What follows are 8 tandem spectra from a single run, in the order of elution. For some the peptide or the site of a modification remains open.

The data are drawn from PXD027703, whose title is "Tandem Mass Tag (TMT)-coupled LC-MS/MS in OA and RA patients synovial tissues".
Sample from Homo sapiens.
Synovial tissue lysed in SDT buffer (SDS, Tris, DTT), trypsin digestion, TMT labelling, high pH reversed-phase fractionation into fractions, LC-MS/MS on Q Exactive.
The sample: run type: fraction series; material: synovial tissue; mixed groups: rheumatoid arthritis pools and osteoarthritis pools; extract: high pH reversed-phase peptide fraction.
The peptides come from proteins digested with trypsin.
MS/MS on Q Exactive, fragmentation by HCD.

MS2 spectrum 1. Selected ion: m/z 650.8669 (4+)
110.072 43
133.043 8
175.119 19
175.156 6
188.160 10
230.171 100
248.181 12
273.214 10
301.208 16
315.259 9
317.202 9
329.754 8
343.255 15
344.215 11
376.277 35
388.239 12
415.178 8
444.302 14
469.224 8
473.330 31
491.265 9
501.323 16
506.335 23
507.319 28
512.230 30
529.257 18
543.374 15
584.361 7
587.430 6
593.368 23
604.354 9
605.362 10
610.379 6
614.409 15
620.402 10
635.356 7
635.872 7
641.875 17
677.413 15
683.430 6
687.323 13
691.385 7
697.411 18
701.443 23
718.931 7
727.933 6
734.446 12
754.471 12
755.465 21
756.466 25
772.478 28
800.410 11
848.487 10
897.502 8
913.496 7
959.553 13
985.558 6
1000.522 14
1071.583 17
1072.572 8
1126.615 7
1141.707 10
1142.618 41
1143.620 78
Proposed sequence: (+229.16)-K(+229.16)VPLDSSPATC(+57.02)HNNIMK(+229.16) via the M+1 peak [confident]
Mods: a TMT 6/10/11-plex tag on the N-terminus, a TMT 6/10/11-plex tag on K1, carbamidomethylation on C11 and a TMT 6/10/11-plex tag on K17
Monoisotopic mass: 2598.4230 Da
Observed mass: 2599.438 Da (M+1 peak)
Fragment matches:
whole tag	230.17
imm(H)	110.07
y1	376.28
y2	507.32
b7^2	593.37
b5^2	506.34
b9^2	677.41
y4	734.45
y5	848.49
y3	620.40
imm(C(cam))	133.04
b10-H2O^2	718.93
b7-H2O^2	584.36
b10^2	727.93
b1	587.43

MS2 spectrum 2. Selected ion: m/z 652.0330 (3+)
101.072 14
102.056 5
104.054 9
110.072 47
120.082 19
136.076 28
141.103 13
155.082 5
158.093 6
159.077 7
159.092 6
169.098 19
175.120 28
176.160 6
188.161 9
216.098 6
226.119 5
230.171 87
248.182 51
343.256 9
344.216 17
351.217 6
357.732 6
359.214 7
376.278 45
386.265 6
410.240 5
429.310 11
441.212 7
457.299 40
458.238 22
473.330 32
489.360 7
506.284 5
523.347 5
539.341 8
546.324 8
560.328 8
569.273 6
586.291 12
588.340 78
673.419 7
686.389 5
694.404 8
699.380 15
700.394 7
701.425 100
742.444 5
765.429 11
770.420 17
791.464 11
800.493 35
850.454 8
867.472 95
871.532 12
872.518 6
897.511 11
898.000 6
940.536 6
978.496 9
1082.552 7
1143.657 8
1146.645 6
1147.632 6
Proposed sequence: (+229.16)-LMGRLASQC(+57.02)M(+15.99)ALK(+229.16) via the M+1 peak [fairly confident]
Mods: a TMT 6/10/11-plex tag on the N-terminus, carbamidomethylation on C9, oxidation on M10 and a TMT 6/10/11-plex tag on K13
Monoisotopic mass: 1952.0775 Da
Observed mass: 1953.077 Da (M+1 peak)
Fragment matches:
y5	867.47
whole tag	230.17
y1	376.28
b5	800.49
b4^2	344.22
imm(Q)	101.07
b6	871.53
imm(M)	104.05
b1	343.26
y6-NH3	978.50
y2	489.36
y7	1082.55

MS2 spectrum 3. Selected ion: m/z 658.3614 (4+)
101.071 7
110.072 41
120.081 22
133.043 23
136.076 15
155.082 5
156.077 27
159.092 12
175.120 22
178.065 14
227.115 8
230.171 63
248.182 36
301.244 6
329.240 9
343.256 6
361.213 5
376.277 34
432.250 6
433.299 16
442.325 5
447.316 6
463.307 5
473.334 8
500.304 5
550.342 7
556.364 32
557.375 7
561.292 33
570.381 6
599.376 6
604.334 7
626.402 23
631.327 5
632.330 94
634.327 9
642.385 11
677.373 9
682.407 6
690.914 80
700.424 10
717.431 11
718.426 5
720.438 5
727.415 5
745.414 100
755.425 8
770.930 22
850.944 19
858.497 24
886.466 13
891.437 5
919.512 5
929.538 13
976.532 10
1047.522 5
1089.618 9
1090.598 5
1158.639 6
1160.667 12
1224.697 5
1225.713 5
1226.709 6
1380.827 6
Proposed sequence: (+229.16)-MAEALLAC(+57.02)C(+57.02)PGDQK(+229.16)PGILAR via the M+1 peak [confident]
Mods: a TMT 6/10/11-plex tag on the N-terminus, carbamidomethylation on C8, carbamidomethylation on C9 and a TMT 6/10/11-plex tag on K14
Monoisotopic mass: 2628.3956 Da
Observed mass: 2629.416 Da (M+1 peak)
Fragment matches:
b5	745.41
b4	632.33
y11^2	690.91
whole tag	230.17
b3	561.29
y8^2	556.36
b6	858.50
imm(C(cam))	133.04
y6	626.40
y1	175.12
y12^2	770.93
y13^2	850.94
y14^2	886.47
b7	929.54
y10^2	642.39
int. PGDQK(+229.16)	755.43
a4	604.33
imm(Q)	101.07
y11-NH3^2	682.41
y11	1380.83
b2	432.25
int. PG	155.08
b1	361.21

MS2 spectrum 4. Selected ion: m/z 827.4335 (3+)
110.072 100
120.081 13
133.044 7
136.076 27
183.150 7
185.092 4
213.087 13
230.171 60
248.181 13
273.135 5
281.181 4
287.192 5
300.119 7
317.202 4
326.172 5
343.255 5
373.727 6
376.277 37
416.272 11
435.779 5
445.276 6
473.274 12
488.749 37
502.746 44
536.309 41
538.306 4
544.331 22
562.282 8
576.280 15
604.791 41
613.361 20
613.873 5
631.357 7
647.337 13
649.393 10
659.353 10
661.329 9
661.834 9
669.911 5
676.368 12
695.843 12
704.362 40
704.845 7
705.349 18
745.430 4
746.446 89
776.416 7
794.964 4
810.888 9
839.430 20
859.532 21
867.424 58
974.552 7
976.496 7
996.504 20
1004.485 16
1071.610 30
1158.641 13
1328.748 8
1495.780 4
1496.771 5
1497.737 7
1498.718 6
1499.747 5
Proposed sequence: no reliable match
Observed mass: 2479.279 Da

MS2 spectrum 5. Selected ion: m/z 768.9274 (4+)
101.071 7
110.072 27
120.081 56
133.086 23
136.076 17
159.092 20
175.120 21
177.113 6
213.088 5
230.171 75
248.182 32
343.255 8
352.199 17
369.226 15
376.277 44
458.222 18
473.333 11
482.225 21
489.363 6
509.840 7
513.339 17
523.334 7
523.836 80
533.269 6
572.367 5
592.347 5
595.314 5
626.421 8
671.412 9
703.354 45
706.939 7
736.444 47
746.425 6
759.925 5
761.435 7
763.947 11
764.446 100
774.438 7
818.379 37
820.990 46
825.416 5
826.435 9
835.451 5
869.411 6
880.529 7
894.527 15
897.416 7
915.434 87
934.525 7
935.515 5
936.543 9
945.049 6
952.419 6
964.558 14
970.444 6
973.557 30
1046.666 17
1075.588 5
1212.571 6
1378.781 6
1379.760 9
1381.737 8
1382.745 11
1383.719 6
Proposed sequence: (+229.16)-ASTSLK(+229.16)PPTADLFTGVLPN(+0.98)GYNPPR [confident]
Mods: a TMT 6/10/11-plex tag on the N-terminus, a TMT 6/10/11-plex tag on K6 and deamidation on N19
Monoisotopic mass: 3071.6697 Da
Precursor error: +3.5 ppm
Observed mass: 3071.680 Da
Fragment matches:
b11^2	764.45
y8	915.43
b6^2	523.84
whole tag	230.17
imm(F)	120.08
b12^2	820.99
y6	703.35
y7	818.38
b15^2	973.56
y1	175.12
int. PPTAD	482.23
y8^2	458.22
imm(Y)	136.08
y3-NH3	352.20
b6	1046.67
b13^2	894.53
y3	369.23
b15-H2O^2	964.56
b14-NH3^2	936.54
b9^2	671.41
b10^2	706.94
b14^2	945.05
int. PN(+0.98)	213.09
int. PPTADL	595.31
b7^2	572.37

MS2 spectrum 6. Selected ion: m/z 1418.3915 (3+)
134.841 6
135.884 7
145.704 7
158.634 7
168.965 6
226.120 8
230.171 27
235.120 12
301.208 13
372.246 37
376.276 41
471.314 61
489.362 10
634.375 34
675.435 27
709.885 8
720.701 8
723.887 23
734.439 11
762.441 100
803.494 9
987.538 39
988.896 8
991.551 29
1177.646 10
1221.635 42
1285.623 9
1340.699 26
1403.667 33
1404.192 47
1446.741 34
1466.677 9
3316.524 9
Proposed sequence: (+229.16)-AAVYQPQPHPQPPPYGHC(+57.02)VTDSGVVYSVGMQWLK(+229.16) via the M+1 peak [fairly confident]
Mods: a TMT 6/10/11-plex tag on the N-terminus, carbamidomethylation on C18 and a TMT 6/10/11-plex tag on K34
Monoisotopic mass: 4251.1440 Da
Observed mass: 4252.153 Da (M+1 peak)
Fragment matches:
b5	762.44
b3	471.31
b9	1221.64
y1	376.28
b7	987.54
b2	372.25
b11	1446.74
b4	634.38
y6	991.55
whole tag	230.17
y3	675.44
y9	1340.70
b11^2	723.89
b1	301.21
int. PH	235.12
a5	734.44
y2	489.36
y8	1177.65
b21^2	1285.62
y4	803.49
int. QP	226.12

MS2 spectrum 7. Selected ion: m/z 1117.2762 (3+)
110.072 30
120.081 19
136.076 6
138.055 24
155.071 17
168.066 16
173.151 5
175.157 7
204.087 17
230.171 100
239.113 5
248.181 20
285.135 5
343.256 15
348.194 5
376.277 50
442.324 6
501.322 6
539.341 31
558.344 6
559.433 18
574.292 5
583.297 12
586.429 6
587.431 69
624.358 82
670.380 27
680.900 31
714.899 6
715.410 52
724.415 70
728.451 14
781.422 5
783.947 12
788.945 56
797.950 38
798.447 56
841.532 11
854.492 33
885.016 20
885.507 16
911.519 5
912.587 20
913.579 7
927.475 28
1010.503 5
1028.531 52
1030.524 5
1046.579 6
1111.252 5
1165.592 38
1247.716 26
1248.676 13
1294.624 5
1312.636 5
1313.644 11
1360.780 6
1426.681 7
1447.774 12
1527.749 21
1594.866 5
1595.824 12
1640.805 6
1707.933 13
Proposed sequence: (+229.16)-K(+229.16)PVEGYDISFLITNFHTEQMYK(+229.16) via the M+2 peak [confident]
Mods: a TMT 6/10/11-plex tag on the N-terminus, a TMT 6/10/11-plex tag on K1 and a TMT 6/10/11-plex tag on K22
Monoisotopic mass: 3346.7880 Da
Observed mass: 3348.807 Da (M+2 peak)
Fragment matches:
whole tag	230.17
b7^2	624.36
b9^2	724.42
b1	587.43
y4	798.45
b10-H2O^2	788.95
b9-H2O^2	715.41
y6	1028.53
y1	376.28
b10^2	797.95
y7	1165.59
b11^2	854.49
b8^2	680.90
y2	539.34
imm(H)	110.07
y5	927.48
y3	670.38
b7	1247.72
y10	1527.75
b4	912.59
imm(F)	120.08
a1	559.43
y7^2	583.30
y9	1426.68
imm(Y)	136.08
b8	1360.78
y7-H2O^2	574.29
int. ISF	348.19
int. FH	285.14
int. HT	239.11
y4-NH3	781.42

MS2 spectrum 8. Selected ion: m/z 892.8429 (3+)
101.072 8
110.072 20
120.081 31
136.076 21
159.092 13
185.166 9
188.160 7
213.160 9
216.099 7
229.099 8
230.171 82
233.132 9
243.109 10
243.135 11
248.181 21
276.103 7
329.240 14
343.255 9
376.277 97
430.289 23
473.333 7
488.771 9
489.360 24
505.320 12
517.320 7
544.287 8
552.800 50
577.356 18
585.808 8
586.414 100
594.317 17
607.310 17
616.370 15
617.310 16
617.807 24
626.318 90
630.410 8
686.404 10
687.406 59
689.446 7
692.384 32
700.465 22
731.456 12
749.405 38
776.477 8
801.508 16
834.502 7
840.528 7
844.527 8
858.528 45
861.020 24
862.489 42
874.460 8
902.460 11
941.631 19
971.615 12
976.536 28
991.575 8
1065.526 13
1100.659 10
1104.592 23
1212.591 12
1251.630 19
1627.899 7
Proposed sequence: (+229.16)-VTFN(+0.98)GLNQM(+15.99)IVIELGTNPLK(+229.16) [confident]
Mods: a TMT 6/10/11-plex tag on the N-terminus, deamidation on N4, oxidation on M9 and a TMT 6/10/11-plex tag on K20
Monoisotopic mass: 2675.4974 Da
Precursor error: +3.5 ppm
Observed mass: 2675.507 Da
Fragment matches:
y3	586.41
y1	376.28
whole tag	230.17
y6	858.53
b6	862.49
b5	749.41
b4	692.38
imm(F)	120.08
b7	976.54
y2	489.36
b8	1104.59
b2	430.29
y4	700.47
b9	1251.63
b3	577.36
y5	801.51
b1	329.24
y7	971.62
int. IE	243.14
int. NQ	243.11
y8	1100.66
int. IV	213.16
int. IV-CO	185.17
imm(Q)	101.07
int. TN	216.10
int. QM(+15.99)	276.10